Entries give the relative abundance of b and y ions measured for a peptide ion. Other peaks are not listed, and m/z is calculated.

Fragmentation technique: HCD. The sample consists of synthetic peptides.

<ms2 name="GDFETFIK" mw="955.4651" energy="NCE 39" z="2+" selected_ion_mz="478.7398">
<data>
<ion mz="147.113" intensity="100" label="y1"/>
<ion mz="260.197" intensity="88" label="y2"/>
<ion mz="508.313" intensity="80" label="y4"/>
<ion mz="637.356" intensity="57" label="y5"/>
<ion mz="407.265" intensity="38" label="y3"/>
<ion mz="173.056" intensity="37" label="b2"/>
<ion mz="784.424" intensity="20" label="y6"/>
<ion mz="320.124" intensity="5" label="b3"/>
<ion mz="392.716" intensity="1" label="y6++"/>
<ion mz="550.214" intensity="1" label="b5"/>
</data>
</ms2>

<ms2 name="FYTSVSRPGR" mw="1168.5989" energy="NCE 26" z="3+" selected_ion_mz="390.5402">
<data>
<ion mz="430.241" intensity="100" label="y8++"/>
<ion mz="511.773" intensity="48" label="y9++"/>
<ion mz="379.717" intensity="10" label="y7++"/>
<ion mz="175.119" intensity="6" label="y1"/>
<ion mz="311.139" intensity="5" label="b2"/>
<ion mz="329.193" intensity="3" label="y3"/>
<ion mz="336.201" intensity="1" label="y6++"/>
</data>
</ms2>

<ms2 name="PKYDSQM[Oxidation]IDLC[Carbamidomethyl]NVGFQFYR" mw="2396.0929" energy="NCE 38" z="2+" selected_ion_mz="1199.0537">
<data>
<ion mz="1303.625" intensity="100" label="y10"/>
<ion mz="226.155" intensity="83" label="b2"/>
<ion mz="817.399" intensity="67" label="y6"/>
<ion mz="1418.652" intensity="64" label="y11"/>
<ion mz="1190.541" intensity="44" label="y9"/>
<ion mz="175.119" intensity="40" label="y1"/>
<ion mz="389.218" intensity="35" label="b3"/>
<ion mz="1030.510" intensity="34" label="y8"/>
<ion mz="1531.736" intensity="30" label="y12"/>
<ion mz="916.468" intensity="28" label="y7"/>
<ion mz="613.309" intensity="22" label="y4"/>
<ion mz="485.251" intensity="20" label="y3"/>
<ion mz="338.182" intensity="20" label="y2"/>
<ion mz="504.245" intensity="19" label="b4"/>
<ion mz="719.336" intensity="16" label="b6"/>
<ion mz="760.378" intensity="15" label="y5"/>
<ion mz="591.277" intensity="10" label="b5"/>
</data>
</ms2>

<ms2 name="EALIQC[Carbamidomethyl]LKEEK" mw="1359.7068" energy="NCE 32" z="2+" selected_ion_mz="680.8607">
<data>
<ion mz="201.087" intensity="100" label="b2"/>
<ion mz="147.113" intensity="99" label="y1"/>
<ion mz="314.171" intensity="82" label="b3"/>
<ion mz="934.466" intensity="72" label="y7"/>
<ion mz="806.408" intensity="63" label="y6"/>
<ion mz="1047.550" intensity="49" label="y8"/>
<ion mz="276.155" intensity="38" label="y2"/>
<ion mz="533.293" intensity="33" label="y4"/>
<ion mz="524.279" intensity="29" label="y8++"/>
<ion mz="405.198" intensity="19" label="y3"/>
<ion mz="580.821" intensity="18" label="y9++"/>
</data>
</ms2>

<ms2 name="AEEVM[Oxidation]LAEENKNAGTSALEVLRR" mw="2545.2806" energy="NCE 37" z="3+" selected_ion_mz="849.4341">
<data>
<ion mz="201.087" intensity="100" label="b2"/>
<ion mz="929.492" intensity="77" label="y17++"/>
<ion mz="330.130" intensity="71" label="b3"/>
<ion mz="986.035" intensity="53" label="y18++"/>
<ion mz="893.974" intensity="41" label="y16++"/>
<ion mz="175.119" intensity="38" label="y1"/>
<ion mz="829.453" intensity="33" label="y15++"/>
<ion mz="764.931" intensity="30" label="y14++"/>
<ion mz="429.198" intensity="16" label="b4"/>
<ion mz="643.862" intensity="13" label="y12++"/>
<ion mz="707.910" intensity="12" label="y13++"/>
<ion mz="543.373" intensity="11" label="y4"/>
<ion mz="1059.552" intensity="10" label="y19++"/>
<ion mz="576.233" intensity="6" label="b5"/>
<ion mz="1101.637" intensity="5" label="y10"/>
<ion mz="551.322" intensity="5" label="y10++"/>
<ion mz="1286.718" intensity="4" label="y12"/>
<ion mz="586.841" intensity="3" label="y11++"/>
<ion mz="272.190" intensity="3" label="y4++"/>
<ion mz="1172.675" intensity="3" label="y11"/>
<ion mz="331.220" intensity="3" label="y2"/>
<ion mz="856.536" intensity="3" label="y7"/>
<ion mz="1109.086" intensity="2" label="y20++"/>
<ion mz="472.288" intensity="2" label="y8++"/>
<ion mz="943.568" intensity="2" label="y8"/>
<ion mz="672.415" intensity="2" label="y5"/>
</data>
</ms2>

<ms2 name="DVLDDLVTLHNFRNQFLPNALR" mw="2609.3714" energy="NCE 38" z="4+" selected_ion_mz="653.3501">
<data>
<ion mz="921.000" intensity="100" label="y15++"/>
<ion mz="813.934" intensity="51" label="y13++"/>
<ion mz="970.534" intensity="40" label="y16++"/>
<ion mz="870.476" intensity="34" label="y14++"/>
<ion mz="745.405" intensity="27" label="y12++"/>
<ion mz="215.103" intensity="24" label="b2"/>
<ion mz="570.336" intensity="23" label="y5"/>
<ion mz="175.119" intensity="21" label="y1"/>
<ion mz="1084.590" intensity="12" label="y18++"/>
<ion mz="688.383" intensity="11" label="y11++"/>
<ion mz="1142.103" intensity="8" label="y19++"/>
<ion mz="1027.076" intensity="7" label="y17++"/>
<ion mz="1072.590" intensity="5" label="y9"/>
<ion mz="359.240" intensity="5" label="y3"/>
<ion mz="647.359" intensity="5" label="y16+++"/>
<ion mz="542.959" intensity="4" label="y13+++"/>
<ion mz="830.488" intensity="4" label="y7"/>
<ion mz="614.336" intensity="4" label="y15+++"/>
<ion mz="443.214" intensity="4" label="b4"/>
<ion mz="328.187" intensity="4" label="b3"/>
<ion mz="683.420" intensity="4" label="y6"/>
<ion mz="342.214" intensity="3" label="y6++"/>
<ion mz="761.738" intensity="3" label="y19+++"/>
<ion mz="958.547" intensity="3" label="y8"/>
</data>
</ms2>

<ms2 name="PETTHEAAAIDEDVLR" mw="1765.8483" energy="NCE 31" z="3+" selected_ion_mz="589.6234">
<data>
<ion mz="746.368" intensity="100" label="y6"/>
<ion mz="419.190" intensity="79" label="b8++"/>
<ion mz="383.672" intensity="70" label="b7++"/>
<ion mz="348.153" intensity="46" label="b6++"/>
<ion mz="454.709" intensity="43" label="b9++"/>
<ion mz="908.411" intensity="40" label="b9"/>
<ion mz="859.452" intensity="35" label="y7"/>
<ion mz="631.341" intensity="34" label="y5"/>
<ion mz="930.489" intensity="25" label="y8"/>
<ion mz="502.298" intensity="23" label="y4"/>
<ion mz="837.374" intensity="19" label="b8"/>
<ion mz="1001.526" intensity="18" label="y9"/>
<ion mz="387.271" intensity="15" label="y3"/>
<ion mz="227.103" intensity="14" label="b2"/>
<ion mz="175.119" intensity="12" label="y1"/>
<ion mz="283.632" intensity="12" label="b5++"/>
<ion mz="568.765" intensity="11" label="b11++"/>
<ion mz="835.405" intensity="11" label="y15++"/>
<ion mz="566.257" intensity="10" label="b5"/>
<ion mz="1072.563" intensity="9" label="y10"/>
<ion mz="770.884" intensity="8" label="y14++"/>
<ion mz="766.337" intensity="8" label="b7"/>
<ion mz="669.836" intensity="6" label="y12++"/>
<ion mz="695.299" intensity="5" label="b6"/>
<ion mz="288.203" intensity="5" label="y2"/>
<ion mz="1021.495" intensity="4" label="b10"/>
<ion mz="720.360" intensity="3" label="y13++"/>
<ion mz="430.230" intensity="3" label="y7++"/>
<ion mz="1201.606" intensity="2" label="y11"/>
<ion mz="328.150" intensity="2" label="b3"/>
<ion mz="429.198" intensity="2" label="b4"/>
<ion mz="511.251" intensity="1" label="b10++"/>
</data>
</ms2>

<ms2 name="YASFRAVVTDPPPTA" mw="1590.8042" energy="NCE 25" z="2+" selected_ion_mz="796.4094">
<data>
<ion mz="1110.558" intensity="100" label="b10"/>
<ion mz="482.261" intensity="90" label="y5"/>
<ion mz="385.208" intensity="42" label="y4"/>
<ion mz="652.835" intensity="22" label="b12++"/>
<ion mz="1207.611" intensity="17" label="b11"/>
<ion mz="894.483" intensity="14" label="b8"/>
<ion mz="751.886" intensity="14" label="b14++"/>
<ion mz="604.309" intensity="10" label="b11++"/>
<ion mz="288.155" intensity="10" label="y3"/>
<ion mz="795.415" intensity="10" label="b7"/>
<ion mz="995.531" intensity="9" label="b9"/>
<ion mz="597.288" intensity="5" label="y6"/>
<ion mz="701.362" intensity="3" label="b13++"/>
<ion mz="562.309" intensity="3" label="y11++"/>
</data>
</ms2>

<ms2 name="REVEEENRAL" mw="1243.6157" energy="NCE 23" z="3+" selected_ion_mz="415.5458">
<data>
<ion mz="385.219" intensity="100" label="b3"/>
<ion mz="473.283" intensity="80" label="y4"/>
<ion mz="514.262" intensity="76" label="b4"/>
<ion mz="602.326" intensity="53" label="y5"/>
<ion mz="643.305" intensity="46" label="b5"/>
<ion mz="286.151" intensity="30" label="b2"/>
<ion mz="557.268" intensity="27" label="b9++"/>
<ion mz="731.368" intensity="27" label="y6"/>
<ion mz="521.749" intensity="19" label="b8++"/>
<ion mz="132.102" intensity="15" label="y1"/>
<ion mz="359.240" intensity="13" label="y3"/>
<ion mz="203.139" intensity="6" label="y2"/>
</data>
</ms2>

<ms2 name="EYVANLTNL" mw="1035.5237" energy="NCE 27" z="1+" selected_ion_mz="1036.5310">
<data>
<ion mz="690.346" intensity="100" label="b6"/>
<ion mz="392.182" intensity="57" label="b3"/>
<ion mz="293.113" intensity="54" label="b2"/>
<ion mz="577.262" intensity="49" label="b5"/>
<ion mz="347.193" intensity="36" label="y3"/>
<ion mz="791.393" intensity="31" label="b7"/>
<ion mz="463.219" intensity="30" label="b4"/>
<ion mz="246.145" intensity="17" label="y2"/>
<ion mz="574.320" intensity="14" label="y5"/>
<ion mz="905.436" intensity="8" label="b8"/>
<ion mz="744.425" intensity="6" label="y7"/>
</data>
</ms2>

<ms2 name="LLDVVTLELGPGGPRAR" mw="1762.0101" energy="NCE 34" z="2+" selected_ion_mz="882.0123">
<data>
<ion mz="711.415" intensity="100" label="y14++"/>
<ion mz="342.202" intensity="69" label="b3"/>
<ion mz="441.271" intensity="33" label="b4"/>
<ion mz="767.427" intensity="21" label="y8"/>
<ion mz="880.511" intensity="21" label="y9"/>
<ion mz="440.759" intensity="21" label="y9++"/>
<ion mz="1223.686" intensity="20" label="y12"/>
<ion mz="175.119" intensity="18" label="y1"/>
<ion mz="768.928" intensity="16" label="y15++"/>
<ion mz="227.175" intensity="15" label="b2"/>
<ion mz="1009.554" intensity="12" label="y10"/>
<ion mz="661.881" intensity="11" label="y13++"/>
<ion mz="710.406" intensity="11" label="y7"/>
<ion mz="612.346" intensity="10" label="y12++"/>
<ion mz="1122.638" intensity="8" label="y11"/>
<ion mz="641.387" intensity="6" label="b6"/>
<ion mz="825.470" intensity="6" label="y16++"/>
<ion mz="561.823" intensity="6" label="y11++"/>
<ion mz="246.156" intensity="5" label="y2"/>
<ion mz="1322.754" intensity="5" label="y13"/>
<ion mz="540.339" intensity="5" label="b5"/>
<ion mz="384.217" intensity="5" label="y8++"/>
<ion mz="499.310" intensity="4" label="y4"/>
<ion mz="883.513" intensity="4" label="b8"/>
<ion mz="556.331" intensity="4" label="y5"/>
<ion mz="505.281" intensity="4" label="y10++"/>
<ion mz="1536.849" intensity="3" label="y15"/>
<ion mz="1588.906" intensity="3" label="b16"/>
<ion mz="754.471" intensity="2" label="b7"/>
<ion mz="1517.869" intensity="2" label="b15"/>
</data>
</ms2>